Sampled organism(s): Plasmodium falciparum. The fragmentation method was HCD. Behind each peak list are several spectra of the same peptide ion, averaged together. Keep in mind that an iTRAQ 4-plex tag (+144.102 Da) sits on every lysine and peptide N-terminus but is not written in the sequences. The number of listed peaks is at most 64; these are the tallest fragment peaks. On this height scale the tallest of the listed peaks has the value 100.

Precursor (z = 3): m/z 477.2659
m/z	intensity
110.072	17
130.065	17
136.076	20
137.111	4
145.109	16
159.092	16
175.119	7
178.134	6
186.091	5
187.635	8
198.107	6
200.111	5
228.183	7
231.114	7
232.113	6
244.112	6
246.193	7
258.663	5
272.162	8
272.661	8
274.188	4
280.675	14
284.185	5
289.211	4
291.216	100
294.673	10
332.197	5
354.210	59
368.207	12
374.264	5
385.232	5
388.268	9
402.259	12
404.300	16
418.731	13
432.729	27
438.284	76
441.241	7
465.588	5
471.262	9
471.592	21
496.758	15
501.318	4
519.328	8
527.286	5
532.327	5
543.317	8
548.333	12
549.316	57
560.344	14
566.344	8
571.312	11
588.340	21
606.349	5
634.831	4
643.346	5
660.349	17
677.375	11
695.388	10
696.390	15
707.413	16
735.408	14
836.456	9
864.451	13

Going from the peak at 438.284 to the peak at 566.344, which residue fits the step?
The distance between the peaks is 128.060, which fits the residue mass of glutamine (Q), 128.059.

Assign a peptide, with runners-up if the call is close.
1. RTWFEQFK [99%]

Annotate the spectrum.
- y1, 291.216
- y2, 438.284
- y3-17, 549.316
- b5(2+), 432.729
- p-17(3+), 471.592
- b3, 588.340
- immonium W, 159.092
- intact tag, 145.109
- a4, 707.413
- b6(2+), 496.758
- b4, 735.408
- a3, 560.344
- b5, 864.451
- b2, 402.259
- b4(2+), 368.207
- y3-18, 548.333
- b3-17, 571.312
- y4-18, 677.375
- b3(2+), 294.673
- y4, 695.388
- a5, 836.456
- p-18(3+), 471.262
- y3, 566.344
- b2-17, 385.232
- a2, 374.264
- y1-17, 274.188

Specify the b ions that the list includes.
b2, b3, b4, b5 and b6.

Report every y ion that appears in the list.
y1, y2, y3 and y4.

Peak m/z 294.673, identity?
The peak at m/z 294.673 belongs to b3(2+), i.e. the first 3 residues (RTW), charge 2+.